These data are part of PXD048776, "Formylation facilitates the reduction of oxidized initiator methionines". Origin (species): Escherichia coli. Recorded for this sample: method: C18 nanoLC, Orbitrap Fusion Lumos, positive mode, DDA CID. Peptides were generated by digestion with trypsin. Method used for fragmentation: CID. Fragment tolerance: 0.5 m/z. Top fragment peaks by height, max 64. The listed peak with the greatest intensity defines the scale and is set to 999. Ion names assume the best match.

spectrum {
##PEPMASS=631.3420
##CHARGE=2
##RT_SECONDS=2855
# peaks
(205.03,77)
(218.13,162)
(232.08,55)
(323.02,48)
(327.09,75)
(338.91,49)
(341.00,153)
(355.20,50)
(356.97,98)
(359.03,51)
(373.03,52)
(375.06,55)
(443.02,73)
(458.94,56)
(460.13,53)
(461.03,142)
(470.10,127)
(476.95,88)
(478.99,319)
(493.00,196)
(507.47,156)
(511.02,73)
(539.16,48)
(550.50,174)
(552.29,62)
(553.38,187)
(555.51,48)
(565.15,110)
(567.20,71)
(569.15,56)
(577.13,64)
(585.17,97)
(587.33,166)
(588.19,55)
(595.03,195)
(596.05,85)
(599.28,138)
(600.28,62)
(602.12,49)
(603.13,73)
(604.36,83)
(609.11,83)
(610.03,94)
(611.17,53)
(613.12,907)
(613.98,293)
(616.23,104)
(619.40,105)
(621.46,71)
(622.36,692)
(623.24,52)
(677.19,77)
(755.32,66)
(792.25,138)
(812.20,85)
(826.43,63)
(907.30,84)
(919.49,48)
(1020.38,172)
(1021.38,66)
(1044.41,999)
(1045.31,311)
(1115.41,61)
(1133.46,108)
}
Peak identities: y2+ +AK (218.13); y6+ (677.19); y7+ +D (792.25); y8+ +D (907.30); y9+ +I (1020.38); y10+ +L (1133.46); b3+ +KLI (355.20); b4+ +D (470.10); b5+ +D (585.17); b7+ +AV (755.32); b8+ +A (826.43); b9+ +W[Dioxidation] (1044.41); a3+ (327.09); parent-H2O++ (622.36); y9+ isotope (1021.38); b9+ isotope (1045.31)
Proposed sequence: KLIDDAVAW[Dioxidation]AK [0.90]
Error: -1.5 ppm
Matched intensity: 38%
Bond coverage: 8 of 10
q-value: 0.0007
Precursor neutral mass: 1260.669 Da